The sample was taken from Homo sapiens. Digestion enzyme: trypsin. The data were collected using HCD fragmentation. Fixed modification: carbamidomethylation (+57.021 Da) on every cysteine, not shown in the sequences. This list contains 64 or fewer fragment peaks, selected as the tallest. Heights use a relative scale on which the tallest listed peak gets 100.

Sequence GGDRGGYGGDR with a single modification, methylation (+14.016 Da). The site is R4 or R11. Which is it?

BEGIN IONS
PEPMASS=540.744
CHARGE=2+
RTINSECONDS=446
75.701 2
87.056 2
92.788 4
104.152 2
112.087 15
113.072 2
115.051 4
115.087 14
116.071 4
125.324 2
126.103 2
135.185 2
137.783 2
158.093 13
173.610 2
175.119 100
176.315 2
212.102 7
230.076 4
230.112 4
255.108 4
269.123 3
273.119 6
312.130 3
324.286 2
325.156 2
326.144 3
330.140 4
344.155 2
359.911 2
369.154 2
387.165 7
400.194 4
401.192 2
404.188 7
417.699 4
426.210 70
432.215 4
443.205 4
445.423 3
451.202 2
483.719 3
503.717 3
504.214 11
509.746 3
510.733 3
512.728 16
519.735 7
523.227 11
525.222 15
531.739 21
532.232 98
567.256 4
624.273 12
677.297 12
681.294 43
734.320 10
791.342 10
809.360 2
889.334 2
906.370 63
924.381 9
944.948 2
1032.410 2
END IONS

The modification sits at R4, so the peptide is GGDR[Methyl]GGYGGDR. Looking at y1 at 175.119, y7 at 681.294 and b10 at 906.370, the match is with R4, not with R11.

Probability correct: 99%
Peak assignments:
175.119,y1
532.232,prec-NH3^2
426.210,y8^2
906.370,b10
681.294,y7
531.739,prec-H2O^2
112.087,imm(R-NH3)
158.093,y1-NH3
677.297,b7
624.273,y6
734.320,b8
791.342,b9
404.188,y4
387.165,y4-NH3
273.119,y2-NH3
230.076,b3
330.140,y3-NH3
567.256,y5
417.699,y8-NH3^2
115.051,b2
400.194,b4
503.717,y10-NH3^2
483.719,y9^2
889.334,b10-NH3
87.056,a2